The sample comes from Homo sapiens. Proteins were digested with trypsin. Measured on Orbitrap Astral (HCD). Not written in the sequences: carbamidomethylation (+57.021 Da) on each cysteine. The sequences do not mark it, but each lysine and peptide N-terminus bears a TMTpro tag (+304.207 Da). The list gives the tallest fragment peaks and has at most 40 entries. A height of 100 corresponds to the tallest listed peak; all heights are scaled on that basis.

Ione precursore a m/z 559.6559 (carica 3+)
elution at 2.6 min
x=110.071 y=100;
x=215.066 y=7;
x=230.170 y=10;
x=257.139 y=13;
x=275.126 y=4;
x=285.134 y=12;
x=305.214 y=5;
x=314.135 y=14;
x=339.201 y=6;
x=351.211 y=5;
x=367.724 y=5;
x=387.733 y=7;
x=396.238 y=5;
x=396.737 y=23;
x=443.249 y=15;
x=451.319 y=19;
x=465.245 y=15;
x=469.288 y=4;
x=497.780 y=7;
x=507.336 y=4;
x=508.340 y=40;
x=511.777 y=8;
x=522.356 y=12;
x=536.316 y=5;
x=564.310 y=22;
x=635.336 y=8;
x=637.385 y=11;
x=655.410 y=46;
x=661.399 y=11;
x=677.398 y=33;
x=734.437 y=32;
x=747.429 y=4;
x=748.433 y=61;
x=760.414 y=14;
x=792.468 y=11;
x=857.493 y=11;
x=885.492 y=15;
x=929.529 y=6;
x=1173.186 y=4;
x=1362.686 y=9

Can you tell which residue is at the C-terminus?
Lysine, i.e. K.

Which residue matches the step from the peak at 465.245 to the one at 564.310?
The spacing of 99.065 matches valine (V), whose residue mass is 99.068.

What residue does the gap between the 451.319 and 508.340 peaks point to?
It works out to 57.021, which fits glycine (G) (residue mass 57.021).

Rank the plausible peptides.
CVLAHHFGK
Posterior probability: 0.99

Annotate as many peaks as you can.
451.319 y1, 508.340 y2, 655.410 y3, 792.468 y4, 396.737 y4 2+, 929.529 y5, 465.245 b1, 564.310 b2, 677.398 b3, 748.433 b4, 885.492 b5, 443.249 b5 2+, 511.777 b6 2+, 536.316 a2, 857.493 a5, 257.139 internal HF-CO, 275.126 internal HH, 285.134 internal HF, 110.071 Imm-H, 305.214 cleaved tag

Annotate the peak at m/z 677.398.
The peak at m/z 677.398 belongs to b3, i.e. the first 3 residues (CVL), charge 1+.